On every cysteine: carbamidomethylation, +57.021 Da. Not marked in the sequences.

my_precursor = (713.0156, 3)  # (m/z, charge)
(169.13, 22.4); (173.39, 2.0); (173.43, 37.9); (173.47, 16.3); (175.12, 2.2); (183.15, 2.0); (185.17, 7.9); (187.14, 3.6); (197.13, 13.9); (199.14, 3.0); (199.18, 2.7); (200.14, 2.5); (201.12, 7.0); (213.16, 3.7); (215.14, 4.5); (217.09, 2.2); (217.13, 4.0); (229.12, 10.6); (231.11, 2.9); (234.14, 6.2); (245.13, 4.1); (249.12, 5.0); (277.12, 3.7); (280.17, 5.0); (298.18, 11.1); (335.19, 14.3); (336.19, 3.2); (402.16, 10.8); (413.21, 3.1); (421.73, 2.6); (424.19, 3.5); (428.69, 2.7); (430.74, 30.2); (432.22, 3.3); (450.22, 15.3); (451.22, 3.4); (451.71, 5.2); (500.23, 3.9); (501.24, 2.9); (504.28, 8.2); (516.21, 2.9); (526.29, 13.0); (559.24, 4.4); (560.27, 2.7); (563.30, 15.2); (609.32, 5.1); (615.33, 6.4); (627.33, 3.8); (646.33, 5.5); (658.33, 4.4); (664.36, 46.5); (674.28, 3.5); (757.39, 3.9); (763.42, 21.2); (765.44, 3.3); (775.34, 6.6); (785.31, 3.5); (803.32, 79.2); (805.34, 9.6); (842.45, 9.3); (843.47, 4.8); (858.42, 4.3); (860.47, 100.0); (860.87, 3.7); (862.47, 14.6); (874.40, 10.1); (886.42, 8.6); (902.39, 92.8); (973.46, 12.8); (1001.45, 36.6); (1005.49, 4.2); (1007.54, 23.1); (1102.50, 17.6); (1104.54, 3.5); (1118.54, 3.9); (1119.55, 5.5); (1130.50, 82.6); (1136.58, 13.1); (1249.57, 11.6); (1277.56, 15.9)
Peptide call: (+42.01)-SDDRTGEVVEFPVTLDTSK, probability 0.80
Precursor neutral mass: 2136.025 Da
Assigned peaks:
- int(PV-CO), 169.13
- int(TL-CO), 187.14
- int(PV), 197.13
- int(VV), 199.14
- int(VT), 201.12
- int(TL), 215.14
- a2, 217.09
- int(FP-CO), 217.13
- int(EV), 229.12
- y2, 234.14
- int(FP), 245.13
- int(EF), 277.12
- int(PVT), 298.18
- y3, 335.19
- b7 2+, 402.16
- y8 2+, 430.74
- y4, 450.22
- b9 2+, 501.24
- y9 2+, 504.28
- b4, 516.21
- int(PVTLD), 526.29
- y10-NH3 2+, 560.27
- y5, 563.30
- y11-H2O 2+, 609.32
- y6-H2O, 646.33
- y6, 664.36
- b6, 674.28
- y7, 763.42
- b7-H2O, 785.31
- b7, 803.32
- y8-H2O, 842.45
- y8, 860.47
- a8, 874.40
- b8, 902.39
- a9, 973.46
- b9, 1001.45
- y9, 1007.54
- a10, 1102.50
- y10-NH3, 1119.55
- b10, 1130.50
- y10, 1136.58
- a11, 1249.57
- b11, 1277.56

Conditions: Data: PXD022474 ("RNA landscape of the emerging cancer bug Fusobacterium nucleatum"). organism=Fusobacterium nucleatum subsp. nucleatum ATCC 23726. The sample: strain: ATCC 23726. Proteins were cut into peptides with trypsin. Spectra were acquired by HCD fragmentation; the instrument was Orbitrap Fusion.